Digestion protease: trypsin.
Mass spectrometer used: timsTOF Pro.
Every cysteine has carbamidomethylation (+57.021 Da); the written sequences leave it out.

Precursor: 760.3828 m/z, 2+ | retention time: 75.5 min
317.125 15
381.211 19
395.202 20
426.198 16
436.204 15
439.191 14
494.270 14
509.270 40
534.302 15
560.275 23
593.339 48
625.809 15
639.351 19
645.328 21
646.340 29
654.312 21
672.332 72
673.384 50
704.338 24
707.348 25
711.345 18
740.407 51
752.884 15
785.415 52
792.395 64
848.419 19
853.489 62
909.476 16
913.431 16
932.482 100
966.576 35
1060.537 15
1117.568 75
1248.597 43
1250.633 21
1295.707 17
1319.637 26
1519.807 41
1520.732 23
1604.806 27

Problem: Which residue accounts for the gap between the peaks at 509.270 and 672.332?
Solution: The gap is 163.062, which matches tyrosine (Y), residue mass 163.063.

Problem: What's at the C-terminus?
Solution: It is lysine (K).

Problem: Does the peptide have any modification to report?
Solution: No.

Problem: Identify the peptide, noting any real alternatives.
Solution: VTAMGQFIYQFSK 99%

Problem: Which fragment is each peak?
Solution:
  381.211 y3
  509.270 y4
  672.332 y5
  785.415 y6
  932.482 y7
  1060.537 y8
  1117.568 y9
  1248.597 y10
  1319.637 y11
  317.125 int MGQ

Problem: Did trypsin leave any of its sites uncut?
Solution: No.

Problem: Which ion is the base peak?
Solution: Peak m/z 932.482 -> y7: the last 7 residues (FIYQFSK), charge 1+.

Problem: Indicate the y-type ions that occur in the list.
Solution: y3, y4, y5, y6, y7, y8, y9, y10 and y11.